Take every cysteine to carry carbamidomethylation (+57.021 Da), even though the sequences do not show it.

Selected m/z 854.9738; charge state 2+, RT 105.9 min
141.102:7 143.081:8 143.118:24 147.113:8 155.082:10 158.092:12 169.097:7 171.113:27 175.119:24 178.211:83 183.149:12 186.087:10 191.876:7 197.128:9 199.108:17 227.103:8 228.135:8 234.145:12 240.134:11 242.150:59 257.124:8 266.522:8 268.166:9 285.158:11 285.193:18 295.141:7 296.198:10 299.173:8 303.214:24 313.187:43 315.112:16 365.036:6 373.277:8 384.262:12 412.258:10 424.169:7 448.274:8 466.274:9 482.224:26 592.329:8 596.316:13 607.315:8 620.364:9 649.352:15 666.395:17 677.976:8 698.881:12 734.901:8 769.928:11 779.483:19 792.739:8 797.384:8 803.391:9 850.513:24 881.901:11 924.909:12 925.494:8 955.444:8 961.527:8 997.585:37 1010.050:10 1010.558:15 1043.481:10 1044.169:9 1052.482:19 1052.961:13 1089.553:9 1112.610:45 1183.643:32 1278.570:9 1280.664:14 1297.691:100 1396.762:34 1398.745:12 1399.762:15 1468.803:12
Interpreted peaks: internal-AA at 143.081 | a2 at 143.118 | y1-NH3 at 158.092 | b2 at 171.113 | y1 at 175.119 | internal-NA at 186.087 | b3 at 242.150 | internal-AVN at 285.158 | a4 at 285.193 | y2 at 303.214 | b4 at 313.187 | a5 at 384.262 | b5 at 412.258 | y3 at 466.274 | y10++ at 592.329 | y11++ at 649.352 | y5 at 666.395 | y12++ at 698.881 | y14++ at 769.928 | y6 at 779.483 | y7 at 850.513 | y8 at 997.585 | y9 at 1112.610 | y10 at 1183.643 | y11-NH3 at 1280.664 | y11 at 1297.691 | y12 at 1396.762
Peptide: GLAAVNADFALSLYKR
Match confidence: firm, 99%
Modifications: none
Formula: C78H125N21O22
Error: +1.3 ppm
Explained intensity: 54%
Bond coverage: 13 of 15
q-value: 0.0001
Observed mass: 1707.933 Da
Order taken from the database: G1-L2, S12-L13

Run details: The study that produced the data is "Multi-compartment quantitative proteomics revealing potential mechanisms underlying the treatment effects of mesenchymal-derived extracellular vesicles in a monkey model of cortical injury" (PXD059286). Sample organism: Macaca mulatta. Recorded for this sample: material: depleted plasma; health: cortical injury of primary motor cortex; time: 14 days after injury (before second infusion). The peptides come from proteins digested with trypsin. The instrument was Orbitrap Fusion Lumos, and the fragmentation method was HCD.